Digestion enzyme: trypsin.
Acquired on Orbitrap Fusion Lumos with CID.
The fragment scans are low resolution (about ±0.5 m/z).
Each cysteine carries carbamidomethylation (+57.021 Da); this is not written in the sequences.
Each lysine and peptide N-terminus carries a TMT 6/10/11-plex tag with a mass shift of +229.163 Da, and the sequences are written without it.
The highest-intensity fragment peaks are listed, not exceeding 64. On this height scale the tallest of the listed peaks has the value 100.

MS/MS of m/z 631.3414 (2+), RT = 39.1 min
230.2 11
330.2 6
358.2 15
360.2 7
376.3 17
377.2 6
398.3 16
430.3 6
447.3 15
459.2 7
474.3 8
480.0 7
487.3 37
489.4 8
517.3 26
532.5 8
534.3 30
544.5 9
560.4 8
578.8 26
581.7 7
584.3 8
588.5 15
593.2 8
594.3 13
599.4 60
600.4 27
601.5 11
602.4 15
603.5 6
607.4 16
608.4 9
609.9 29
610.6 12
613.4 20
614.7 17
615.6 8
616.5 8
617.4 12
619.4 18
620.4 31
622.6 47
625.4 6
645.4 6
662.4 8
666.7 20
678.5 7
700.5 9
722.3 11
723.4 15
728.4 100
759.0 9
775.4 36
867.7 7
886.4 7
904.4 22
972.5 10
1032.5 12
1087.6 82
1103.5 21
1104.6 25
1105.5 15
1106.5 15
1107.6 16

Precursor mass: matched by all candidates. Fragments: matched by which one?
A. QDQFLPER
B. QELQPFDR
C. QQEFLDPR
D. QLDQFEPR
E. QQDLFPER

Which one? B, QELQPFDR. For the b and y ions, the match counts are 4 for A, 10 for B, 4 for C, 3 for D and 4 for E.

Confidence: 0.99
Fragment ions:
mz,ion
330.2,a1
358.2,b1
459.2,a2
487.3,b2
517.3,y4-NH3
534.3,y4
600.4,b3
601.5,b3 13C
622.6,precursor-H2O 2+
645.4,y5-NH3
662.4,y5
700.5,a4
728.4,b4
775.4,y6
886.4,y7-H2O
904.4,y7
972.5,b6
1087.6,b7